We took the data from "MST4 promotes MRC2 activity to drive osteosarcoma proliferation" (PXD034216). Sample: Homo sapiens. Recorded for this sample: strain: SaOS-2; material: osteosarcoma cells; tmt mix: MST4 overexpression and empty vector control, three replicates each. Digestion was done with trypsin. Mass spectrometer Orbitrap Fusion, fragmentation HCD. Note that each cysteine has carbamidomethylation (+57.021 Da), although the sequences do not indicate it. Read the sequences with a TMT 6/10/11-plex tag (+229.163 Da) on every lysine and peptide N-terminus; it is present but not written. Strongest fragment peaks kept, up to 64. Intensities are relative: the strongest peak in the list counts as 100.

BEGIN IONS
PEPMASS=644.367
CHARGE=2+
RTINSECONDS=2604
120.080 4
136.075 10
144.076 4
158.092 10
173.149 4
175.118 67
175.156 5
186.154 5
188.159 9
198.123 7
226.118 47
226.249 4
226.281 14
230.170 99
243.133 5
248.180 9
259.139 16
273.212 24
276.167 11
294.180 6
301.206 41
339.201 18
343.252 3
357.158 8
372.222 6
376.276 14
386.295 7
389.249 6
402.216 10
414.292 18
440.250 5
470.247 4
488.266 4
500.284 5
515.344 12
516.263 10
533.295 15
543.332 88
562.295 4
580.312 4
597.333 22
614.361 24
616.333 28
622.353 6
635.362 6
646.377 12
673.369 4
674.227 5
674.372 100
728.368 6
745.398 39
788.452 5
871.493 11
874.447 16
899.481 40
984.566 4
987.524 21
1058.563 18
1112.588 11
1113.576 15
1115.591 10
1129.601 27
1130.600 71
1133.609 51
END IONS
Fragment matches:
| m/z | ion |
|---|---|
| 175.118 | y1+ |
| 276.167 | y2+ |
| 389.249 | y3+ |
| 614.361 | y5+ |
| 745.398 | y6+ |
| 874.447 | y7+ |
| 987.524 | y8+ |
| 301.206 | b1+ |
| 414.292 | b2+ |
| 543.332 | b3+ |
| 674.372 | b4+ |
| 899.481 | b6+ |
| 158.092 | y1-NH3+ |
| 259.139 | y2-NH3+ |
| 372.222 | y3-NH3+ |
| 500.284 | y4-NH3+ |
| 597.333 | y5-NH3+ |
| 728.368 | y6-NH3+ |
| 273.212 | a1+ |
| 386.295 | a2+ |
| 646.377 | a4+ |
| 871.493 | a6+ |
| 635.362 | prec-H2O++ |
| 198.123 | internal PQ-CO |
| 226.118 | internal PQ |
| 243.133 | internal LE |
| 339.201 | internal PQI |
| 357.158 | internal MPQ |
| 440.250 | internal PQIT |
| 230.170 | intact tag |
What it could be: {"ALEMPQITR": "99%"}
Chemical formula: C53[13C]4H99N14[15N]O16S
Theoretical neutral mass: 1286.7219 Da
Intensity explained: 66%
Order not shown by the fragments: P5-Q6